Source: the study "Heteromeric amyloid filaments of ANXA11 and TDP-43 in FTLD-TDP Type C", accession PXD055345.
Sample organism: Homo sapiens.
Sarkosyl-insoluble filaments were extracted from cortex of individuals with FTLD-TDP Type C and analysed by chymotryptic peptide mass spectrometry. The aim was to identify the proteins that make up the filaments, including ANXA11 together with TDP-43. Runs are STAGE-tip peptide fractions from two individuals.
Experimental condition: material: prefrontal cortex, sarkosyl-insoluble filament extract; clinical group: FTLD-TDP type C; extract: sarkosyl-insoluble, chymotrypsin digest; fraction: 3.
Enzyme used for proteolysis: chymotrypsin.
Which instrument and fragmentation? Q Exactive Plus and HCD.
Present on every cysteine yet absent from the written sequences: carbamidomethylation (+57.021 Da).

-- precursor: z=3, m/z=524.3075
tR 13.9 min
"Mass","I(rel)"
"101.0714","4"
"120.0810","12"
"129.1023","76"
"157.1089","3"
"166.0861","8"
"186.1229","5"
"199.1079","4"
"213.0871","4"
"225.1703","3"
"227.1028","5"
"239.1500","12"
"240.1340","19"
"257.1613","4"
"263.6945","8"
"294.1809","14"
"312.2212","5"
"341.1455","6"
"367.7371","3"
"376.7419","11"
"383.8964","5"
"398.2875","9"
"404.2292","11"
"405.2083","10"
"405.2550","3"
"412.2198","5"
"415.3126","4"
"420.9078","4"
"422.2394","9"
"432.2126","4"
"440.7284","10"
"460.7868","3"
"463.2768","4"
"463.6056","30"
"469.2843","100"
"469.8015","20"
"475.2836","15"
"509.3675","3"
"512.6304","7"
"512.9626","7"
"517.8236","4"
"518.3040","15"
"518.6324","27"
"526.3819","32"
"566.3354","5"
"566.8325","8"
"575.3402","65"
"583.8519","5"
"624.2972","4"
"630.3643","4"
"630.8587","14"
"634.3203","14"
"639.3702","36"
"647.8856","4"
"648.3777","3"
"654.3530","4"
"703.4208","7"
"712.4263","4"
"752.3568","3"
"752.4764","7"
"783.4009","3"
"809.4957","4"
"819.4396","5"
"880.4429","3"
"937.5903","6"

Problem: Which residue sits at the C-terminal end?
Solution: Phenylalanine, written F.

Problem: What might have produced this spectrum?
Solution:
* RIKKPEGKPDQKF | near certain, 99%

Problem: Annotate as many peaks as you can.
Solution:
ion	m/z
b10(2+)	575.3402
b11(2+)	639.3702
b4	526.3819
prec-NH3(3+)	518.6324
prec-H2O(3+)	518.3040
y5	634.3203
y2	294.1809
b11-NH3(2+)	630.8587
immonium F	120.0810
b6(2+)	376.7419
y3-H2O	404.2292
y3-NH3	405.2083
y3	422.2394
b3	398.2875
b4(2+)	263.6945
y1	166.0861
b10-NH3(2+)	566.8325
b12(2+)	703.4208
b6	752.4764
int PDQ	341.1455
b8	937.5903
b10-H2O(2+)	566.3354
int PE	227.1028
y7	819.4396
int KPEG	412.2198
b5(2+)	312.2212
int GK	186.1229
immonium Q	101.0714
int PE-CO	199.1079
int PEGKPD	624.2972
int PD	213.0871
b9(2+)	517.8236
b7	809.4957
int QK	257.1613
b11-H2O(2+)	630.3643
b8-NH3(2+)	460.7868
b6-H2O(2+)	367.7371
b7(2+)	405.2550